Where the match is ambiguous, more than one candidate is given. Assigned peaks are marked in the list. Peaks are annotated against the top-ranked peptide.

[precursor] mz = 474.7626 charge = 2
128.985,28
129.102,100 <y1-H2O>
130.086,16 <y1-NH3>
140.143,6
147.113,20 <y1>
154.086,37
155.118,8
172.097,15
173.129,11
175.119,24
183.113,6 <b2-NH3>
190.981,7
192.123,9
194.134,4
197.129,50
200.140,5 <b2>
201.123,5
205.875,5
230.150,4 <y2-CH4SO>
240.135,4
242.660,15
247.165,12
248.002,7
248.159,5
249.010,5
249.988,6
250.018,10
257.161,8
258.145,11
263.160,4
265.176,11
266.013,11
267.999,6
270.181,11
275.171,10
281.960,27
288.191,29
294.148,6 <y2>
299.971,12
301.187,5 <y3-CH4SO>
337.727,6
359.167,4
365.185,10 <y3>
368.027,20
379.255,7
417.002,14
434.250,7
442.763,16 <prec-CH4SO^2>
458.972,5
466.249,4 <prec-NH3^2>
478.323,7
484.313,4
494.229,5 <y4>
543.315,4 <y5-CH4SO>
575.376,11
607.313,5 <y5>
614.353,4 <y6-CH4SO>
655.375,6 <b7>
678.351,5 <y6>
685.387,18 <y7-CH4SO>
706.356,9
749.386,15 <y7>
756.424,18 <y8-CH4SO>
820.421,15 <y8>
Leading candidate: KAAALEAM(ox)K, 90%
Modified residues: oxidation on M8
Elemental formula: C40H73N11O13S
Share of listed intensity explained: 36%
Bond coverage: 8 of 8
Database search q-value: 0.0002
Protein: Stress-induced-phosphoprotein 1 (STIP1, P31948)
Organism: Homo sapiens
Precursor neutral mass: 947.511 Da
Residues the ladder does not order: none

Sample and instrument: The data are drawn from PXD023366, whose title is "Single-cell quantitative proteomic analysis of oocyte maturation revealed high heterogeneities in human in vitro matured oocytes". This sample is of Homo sapiens origin. Conditions of this sample: material: oocyte (single cell); time: germinal vesicle stage; treatment: none (immature). Digested with trypsin. Instrument = Q Exactive HF; fragmentation = HCD.